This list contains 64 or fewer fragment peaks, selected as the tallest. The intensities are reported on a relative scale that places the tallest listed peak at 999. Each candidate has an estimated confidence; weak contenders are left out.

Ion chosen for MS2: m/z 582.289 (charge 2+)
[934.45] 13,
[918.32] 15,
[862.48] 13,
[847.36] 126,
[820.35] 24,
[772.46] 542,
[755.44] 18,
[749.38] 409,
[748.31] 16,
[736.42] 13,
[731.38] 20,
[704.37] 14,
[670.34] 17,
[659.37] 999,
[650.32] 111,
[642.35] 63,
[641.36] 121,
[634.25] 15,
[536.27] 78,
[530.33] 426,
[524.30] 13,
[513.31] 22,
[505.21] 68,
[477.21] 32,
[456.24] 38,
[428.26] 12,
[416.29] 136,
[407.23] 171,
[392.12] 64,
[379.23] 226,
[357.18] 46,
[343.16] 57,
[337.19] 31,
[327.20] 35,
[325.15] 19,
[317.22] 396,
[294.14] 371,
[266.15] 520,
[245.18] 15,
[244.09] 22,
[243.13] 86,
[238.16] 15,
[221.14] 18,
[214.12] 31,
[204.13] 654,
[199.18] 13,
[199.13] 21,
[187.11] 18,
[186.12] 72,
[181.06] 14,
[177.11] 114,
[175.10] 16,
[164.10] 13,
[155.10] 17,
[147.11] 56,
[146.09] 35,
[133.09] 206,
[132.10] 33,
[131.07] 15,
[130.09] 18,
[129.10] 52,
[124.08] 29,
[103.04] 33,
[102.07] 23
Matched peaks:
* 147.11 = y1 +K
* 204.13 = y2 +G
* 317.22 = y3 +L
* 416.29 = y4 +V
* 530.33 = y5 +N
* 659.37 = y6 +E
* 772.46 = y7 +L
* 392.12 = b3 +(-17.03)-QS(+79.97)L
* 505.21 = b4 +L
* 634.25 = b5 +E
* 847.36 = b7 +NV
* 129.10 = y1-H2O
* 130.09 = y1-NH3
* 186.12 = y2-H2O
* 187.11 = y2-NH3
* 513.31 = y5-NH3
* 641.36 = y6-H2O
* 642.35 = y6-NH3
* 181.06 = b2-H3PO4
* 294.14 = b3-H3PO4
* 407.23 = b4-H3PO4
* 536.27 = b5-H3PO4
* 650.32 = b6-H3PO4
* 749.38 = b7-H3PO4
* 477.21 = a4
* 214.12 = NV internal
* 243.13 = LE internal
* 244.09 = EN internal
* 325.15 = ENV-H2O internal
* 327.20 = NVL internal
* 343.16 = ENV internal
* 357.18 = LEN internal
* 456.24 = LENV internal
Likeliest peptide: (-17.03)-QS(+79.97)LLENVLGK
Certainty: 99%
Modified residues: cyclisation to pyroglutamate on the N-terminus and phosphorylation on S2; Theoretical neutral mass: 1162.5635 Da; Intensity explained: 77%; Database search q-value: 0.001; Observed mass: 1162.563 Da; Stretches of unproven order: Q1-L3

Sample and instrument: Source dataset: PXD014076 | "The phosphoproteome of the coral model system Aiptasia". The sample is from Exaiptasia diaphana. Sample conditions: material: whole anemones; extract: TiO2 phosphopeptide enrichment after high pH fractionation. Protease: trypsin. The peak lists were processed by MaxQuant, which moves fragments of known charge to their 1+ m/z.